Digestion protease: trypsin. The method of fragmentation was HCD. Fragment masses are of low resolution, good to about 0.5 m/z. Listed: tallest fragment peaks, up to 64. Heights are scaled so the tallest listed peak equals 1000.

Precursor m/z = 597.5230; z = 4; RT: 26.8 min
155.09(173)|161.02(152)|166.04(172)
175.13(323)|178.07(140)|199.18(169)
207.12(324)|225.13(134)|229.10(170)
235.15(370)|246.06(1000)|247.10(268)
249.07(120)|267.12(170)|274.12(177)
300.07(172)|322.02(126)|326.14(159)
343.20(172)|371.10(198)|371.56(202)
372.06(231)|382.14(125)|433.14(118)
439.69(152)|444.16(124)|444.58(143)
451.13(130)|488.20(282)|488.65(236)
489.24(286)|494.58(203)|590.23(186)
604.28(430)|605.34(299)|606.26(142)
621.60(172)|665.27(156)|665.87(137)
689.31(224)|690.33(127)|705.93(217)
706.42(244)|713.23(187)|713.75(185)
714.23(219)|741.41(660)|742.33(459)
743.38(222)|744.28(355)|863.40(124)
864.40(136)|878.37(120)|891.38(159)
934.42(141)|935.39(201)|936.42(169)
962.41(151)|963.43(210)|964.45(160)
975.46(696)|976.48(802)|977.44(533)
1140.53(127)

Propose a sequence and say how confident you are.
C[+57.0215]IC[+57.0215]RPGFAPSHEPHHC[+57.0215]TPAR
Certainty: 99%

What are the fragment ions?
175.13 y1
246.06 y2
343.20 y3
444.16 y4
604.28 y5
741.41 y6
878.37 y7
439.69 y7^2+
975.46 y8
488.20 y8^2+
621.60 y10^2+
665.27 y11^2+
713.23 y12^2+
274.12 b2
590.23 b4
744.28 b6
891.38 b7
962.41 b8
229.10 y2-NH3
326.14 y3-NH3
963.43 b16-H2O^2+
863.40 a7
934.42 a8

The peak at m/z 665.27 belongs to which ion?
Peak m/z 665.27 -> y11^2+: the last 11 residues (SHEPHHCTPAR), charge 2+.

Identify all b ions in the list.
b2, b4, b6, b7 and b8.

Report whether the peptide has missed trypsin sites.
There are none.

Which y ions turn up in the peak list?
y1, y2, y3, y4, y5, y6, y7, y8, y10, y11 and y12.